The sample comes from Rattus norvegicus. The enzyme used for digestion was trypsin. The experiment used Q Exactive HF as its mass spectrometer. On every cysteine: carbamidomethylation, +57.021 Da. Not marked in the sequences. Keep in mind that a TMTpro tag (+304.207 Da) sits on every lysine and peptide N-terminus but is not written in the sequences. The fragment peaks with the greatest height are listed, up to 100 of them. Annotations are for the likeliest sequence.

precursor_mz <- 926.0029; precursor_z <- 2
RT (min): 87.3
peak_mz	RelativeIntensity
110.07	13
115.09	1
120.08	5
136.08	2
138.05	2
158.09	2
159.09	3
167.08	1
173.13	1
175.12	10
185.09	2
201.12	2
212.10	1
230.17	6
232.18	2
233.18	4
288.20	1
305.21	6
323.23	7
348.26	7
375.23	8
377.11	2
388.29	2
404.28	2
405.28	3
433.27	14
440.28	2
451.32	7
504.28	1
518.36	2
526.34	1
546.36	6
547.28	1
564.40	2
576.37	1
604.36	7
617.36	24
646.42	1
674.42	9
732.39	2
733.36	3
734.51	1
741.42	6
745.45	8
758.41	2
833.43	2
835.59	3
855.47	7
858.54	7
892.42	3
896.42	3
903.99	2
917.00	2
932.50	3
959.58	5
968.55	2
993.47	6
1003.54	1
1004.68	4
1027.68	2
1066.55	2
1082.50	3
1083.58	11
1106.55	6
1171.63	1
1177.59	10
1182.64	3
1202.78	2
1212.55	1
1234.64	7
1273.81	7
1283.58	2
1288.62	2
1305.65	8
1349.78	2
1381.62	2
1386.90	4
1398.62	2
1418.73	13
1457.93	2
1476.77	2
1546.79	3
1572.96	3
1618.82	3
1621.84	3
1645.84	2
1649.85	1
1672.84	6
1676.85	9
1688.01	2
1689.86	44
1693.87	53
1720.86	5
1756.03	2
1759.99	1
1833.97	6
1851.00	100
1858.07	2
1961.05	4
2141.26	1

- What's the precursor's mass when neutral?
  Evaluating 2 × (m/z − 1.00728) gives 1849.991 Da.

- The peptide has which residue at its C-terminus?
  Arginine, written R.

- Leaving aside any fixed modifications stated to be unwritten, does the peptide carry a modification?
  Nope.

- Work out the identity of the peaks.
  y1 +R at 175.12, y2 +L at 288.20, y3 +S at 375.23, y4 +E at 504.28, y5 +L at 617.36, y6 +D at 732.39, y7 +C at 892.42, y8 +T at 993.47, y9 +L at 1106.55, y10 +A at 1177.59, y11 +Q at 1305.65, y12 +L at 1418.73, b1 +Q at 433.27, b2 +L at 546.36, b3 +Q at 674.42, b4 +A at 745.45, b5 +L at 858.54, b6 +T at 959.58, b8 +CD at 1234.64, b10 +LE at 1476.77, y1-NH3 at 158.09, y11-NH3 at 1288.62, a1 at 405.28, a2 at 518.36, a3 at 646.42, p-H2O++ at 917.00, p at 1851.00, int(TCD) at 377.11, cleaved tag at 305.21

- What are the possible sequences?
  QLQALTCDLESLR
Confidence: 0.99

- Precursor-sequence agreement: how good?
  A theoretical m/z of 926.0019 puts the error at +1.1 ppm.

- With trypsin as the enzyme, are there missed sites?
  None present.